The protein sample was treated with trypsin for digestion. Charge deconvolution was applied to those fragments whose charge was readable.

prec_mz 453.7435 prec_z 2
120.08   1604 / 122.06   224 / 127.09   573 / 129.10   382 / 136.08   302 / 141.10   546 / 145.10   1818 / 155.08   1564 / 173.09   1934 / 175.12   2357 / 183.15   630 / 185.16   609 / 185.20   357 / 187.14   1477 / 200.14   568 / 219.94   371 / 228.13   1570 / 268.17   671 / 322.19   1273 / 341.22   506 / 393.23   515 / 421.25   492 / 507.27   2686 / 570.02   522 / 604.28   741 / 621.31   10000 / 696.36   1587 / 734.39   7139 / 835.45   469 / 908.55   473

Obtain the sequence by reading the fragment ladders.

Taking the precursor at m/z 453.7435 with its charge of 2+, we get a neutral mass of 905.472 Da.

Take water plus a proton (19.018) as the start and read the y series from the C-terminus:
y1 175.12: +156.10 = R
y2 322.19: +147.07 = F
y3 393.23: +71.04 = A
y4 507.27: +114.04 = N
y5 621.31: +114.04 = N
y6 734.39: +113.08 = L/I
y7 835.45: +101.06 = T
Last y -> MH+ (whole peptide): 71.03 = A

This spectrum was matched to ATLNNAFR, which has a computed mass of 905.472 Da. Note that the steps do not separate L from I.

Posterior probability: 99%
Peak annotations: y1 = 175.12 | y2 = 322.19 | y3 = 393.23 | y4 = 507.27 | y5 = 621.31 | y6 = 734.39 | y7 = 835.45 | b2 = 173.09 | y5-NH3 = 604.28 | b2-H2O = 155.08 | b3-H2O = 268.17 | a2 = 145.10 | internal LN-CO = 200.14 | internal LN = 228.13 | Imm-F = 120.08